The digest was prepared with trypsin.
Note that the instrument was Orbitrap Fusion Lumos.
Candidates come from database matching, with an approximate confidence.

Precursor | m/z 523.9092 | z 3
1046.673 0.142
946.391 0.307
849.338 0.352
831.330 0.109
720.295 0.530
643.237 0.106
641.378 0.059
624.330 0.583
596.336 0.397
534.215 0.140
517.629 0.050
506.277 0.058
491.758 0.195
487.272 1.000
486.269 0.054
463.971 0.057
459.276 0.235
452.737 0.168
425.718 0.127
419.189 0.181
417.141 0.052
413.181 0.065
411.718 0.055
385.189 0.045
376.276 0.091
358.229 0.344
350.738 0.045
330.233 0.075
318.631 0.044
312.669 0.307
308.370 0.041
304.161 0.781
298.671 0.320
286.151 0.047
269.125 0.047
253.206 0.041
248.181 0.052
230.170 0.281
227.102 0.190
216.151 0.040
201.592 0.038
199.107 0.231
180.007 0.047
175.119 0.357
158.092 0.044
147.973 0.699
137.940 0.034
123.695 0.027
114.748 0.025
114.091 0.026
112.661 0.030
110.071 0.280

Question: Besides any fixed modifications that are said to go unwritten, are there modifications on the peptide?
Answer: Yes, namely a TMT 6/10/11-plex tag on the N-terminus.

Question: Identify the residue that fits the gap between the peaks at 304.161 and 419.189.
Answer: Gap: 115.028 | Match: aspartate (D) | Residue mass: 115.027

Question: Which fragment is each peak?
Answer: 487.272 (b2+), 304.161 (y2+), 624.330 (b3+), 720.295 (y5+), 596.336 (a3+), 175.119 (y1+), 849.338 (y6+), 358.229 (b1+), 946.391 (y7+), 312.669 (b3++), 230.170 (tag ion), 110.071 (H immonium), 459.276 (a2+), 199.107 (int(PE-CO)), 227.102 (int(PE)), 419.189 (y3+), 534.215 (y4+), 425.718 (b5++), 831.330 (y6-H2O+), 643.237 (int(PEWDD)), 330.233 (a1+), 413.181 (int(PEW)), 417.141 (int(WDD)), 286.151 (y2-H2O+), 158.092 (y1-NH3+)

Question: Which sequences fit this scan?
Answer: (tmt)-QEHPEWDDER
P(correct): 0.99

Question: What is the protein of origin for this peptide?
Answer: Prostaglandin G/H synthase 2 (PTGS2, A0A8C0LV05), residues 390 to 399.

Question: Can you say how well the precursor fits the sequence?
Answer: We calculate m/z 523.9092, so the error is 0.0 ppm.